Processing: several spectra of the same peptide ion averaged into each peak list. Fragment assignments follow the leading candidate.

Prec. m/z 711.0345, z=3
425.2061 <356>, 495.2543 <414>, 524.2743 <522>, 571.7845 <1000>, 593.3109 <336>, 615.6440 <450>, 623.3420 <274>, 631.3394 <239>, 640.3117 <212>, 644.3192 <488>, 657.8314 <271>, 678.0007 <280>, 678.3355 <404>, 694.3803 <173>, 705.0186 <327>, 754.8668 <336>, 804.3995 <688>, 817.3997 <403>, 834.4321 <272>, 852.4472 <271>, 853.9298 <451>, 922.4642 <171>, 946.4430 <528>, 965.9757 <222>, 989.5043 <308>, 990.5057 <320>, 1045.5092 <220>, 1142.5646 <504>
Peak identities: 631.3394: y7, 817.3997: y9, 946.4430: y10, 1045.5092: y11, 1142.5646: y12, 571.7845: y12²⁺, 640.3117: y13²⁺, 754.8668: y16²⁺, 804.3995: y17²⁺, 853.9298: y18²⁺, 922.4642: y19²⁺, 965.9757: y20²⁺, 644.3192: y20³⁺, 678.0007: y21³⁺, 425.2061: b4, 524.2743: b5, 623.3420: b6, 694.3803: b7, 852.4472: b9, 989.5043: b10, 495.2543: b10²⁺, 593.3109: b12²⁺, 657.8314: b13²⁺, 834.4321: b9-H2O, 705.0186: parent-H2O³⁺, 678.3355: y21³⁺ isotope, 990.5057: b10 isotope
Putative IDs:
  VTSHVVASAHPVEGEGGVGSVR	0.99
PTMs: none; Formula: C90H147N29O31; Intensity explained: 96%; Backbone bonds with an ion: 13 of 21

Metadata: Organism: Zea mays. For these spectra the fragmentation method was CID.